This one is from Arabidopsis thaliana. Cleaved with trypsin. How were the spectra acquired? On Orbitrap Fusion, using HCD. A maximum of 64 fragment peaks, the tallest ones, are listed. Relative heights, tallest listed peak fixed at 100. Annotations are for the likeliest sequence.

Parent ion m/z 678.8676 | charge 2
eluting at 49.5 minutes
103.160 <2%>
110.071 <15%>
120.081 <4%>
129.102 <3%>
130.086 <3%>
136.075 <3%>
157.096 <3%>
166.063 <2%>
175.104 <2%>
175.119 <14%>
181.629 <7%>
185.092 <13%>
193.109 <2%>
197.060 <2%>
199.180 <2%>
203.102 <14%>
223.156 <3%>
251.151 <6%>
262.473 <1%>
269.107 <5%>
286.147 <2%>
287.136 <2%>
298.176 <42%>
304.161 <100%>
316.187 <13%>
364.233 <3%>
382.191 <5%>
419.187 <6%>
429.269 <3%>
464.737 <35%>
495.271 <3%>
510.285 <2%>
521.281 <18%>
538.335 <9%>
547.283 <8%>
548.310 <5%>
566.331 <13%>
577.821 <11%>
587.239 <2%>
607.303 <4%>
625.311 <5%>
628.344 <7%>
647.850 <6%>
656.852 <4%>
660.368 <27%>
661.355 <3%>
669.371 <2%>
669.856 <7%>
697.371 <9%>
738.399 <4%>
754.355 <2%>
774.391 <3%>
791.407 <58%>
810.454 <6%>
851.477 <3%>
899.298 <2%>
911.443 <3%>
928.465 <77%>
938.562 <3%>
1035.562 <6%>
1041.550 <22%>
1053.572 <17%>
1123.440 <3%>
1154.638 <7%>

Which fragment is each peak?
* 110.071 = Imm-H
* 175.119 = y1
* 185.092 = b2-H2O
* 203.102 = b2
* 223.156 = internal LH-CO
* 251.151 = internal LH
* 269.107 = internal HM
* 286.147 = y2-H2O
* 287.136 = y2-NH3
* 298.176 = b3-H2O
* 304.161 = y2
* 316.187 = b3
* 364.233 = internal LLH
* 382.191 = internal LHM
* 419.187 = y3
* 429.269 = b4
* 464.737 = y7²⁺
* 495.271 = internal LLHM
* 510.285 = internal HMLK
* 521.281 = y8²⁺
* 538.335 = a5
* 547.283 = y4
* 566.331 = b5
* 577.821 = y9²⁺
* 628.344 = y10²⁺
* 660.368 = y5
* 669.371 = a6
* 697.371 = b6
* 791.407 = y6
* 810.454 = b7
* 911.443 = y7-NH3
* 928.465 = y7
* 1035.562 = b9-H2O
* 1041.550 = y8
* 1053.572 = b9
* 1154.638 = y9

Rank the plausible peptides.
TTLLHMLKDER [99%]

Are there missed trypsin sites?
1, located after K8.